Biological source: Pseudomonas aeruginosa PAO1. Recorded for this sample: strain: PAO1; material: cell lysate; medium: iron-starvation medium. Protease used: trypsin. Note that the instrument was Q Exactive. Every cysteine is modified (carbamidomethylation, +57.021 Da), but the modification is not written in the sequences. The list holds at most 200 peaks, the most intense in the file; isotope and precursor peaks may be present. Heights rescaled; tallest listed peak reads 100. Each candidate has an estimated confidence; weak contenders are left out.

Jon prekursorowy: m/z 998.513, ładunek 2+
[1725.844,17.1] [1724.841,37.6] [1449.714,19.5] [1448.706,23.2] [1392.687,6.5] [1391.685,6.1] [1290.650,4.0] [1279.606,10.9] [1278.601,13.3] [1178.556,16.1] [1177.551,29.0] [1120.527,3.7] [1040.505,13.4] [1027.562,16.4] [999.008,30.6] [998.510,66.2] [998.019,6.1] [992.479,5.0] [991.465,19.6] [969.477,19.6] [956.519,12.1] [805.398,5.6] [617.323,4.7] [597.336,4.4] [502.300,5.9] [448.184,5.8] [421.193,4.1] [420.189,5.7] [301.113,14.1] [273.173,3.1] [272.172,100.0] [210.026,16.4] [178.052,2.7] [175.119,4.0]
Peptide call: SLASFVTLHAPVEAGEDPR
Confidence in the match: 90%
Molecular formula: C88H138N24O29; Share of listed intensity explained: 70%; Protein match: Pyochelin synthetase PchF (pchF, Q9HWG4); Location: 949-967; Measured neutral mass: 1995.011 Da; Order taken from the database: S1-V6, P11-E16
Fragment matches:
y1	175.119
y2	272.172
y9	969.477
y10	1040.505
y11	1177.551
y12	1290.650
y13	1391.685
b9	956.519
b10	1027.562
b16++	805.398
b17	1724.841
precursor++	998.510
y2 isotope	273.173
precursor++ isotope	999.008
y11 isotope	1178.556
y13 isotope	1392.687
b17 isotope	1725.844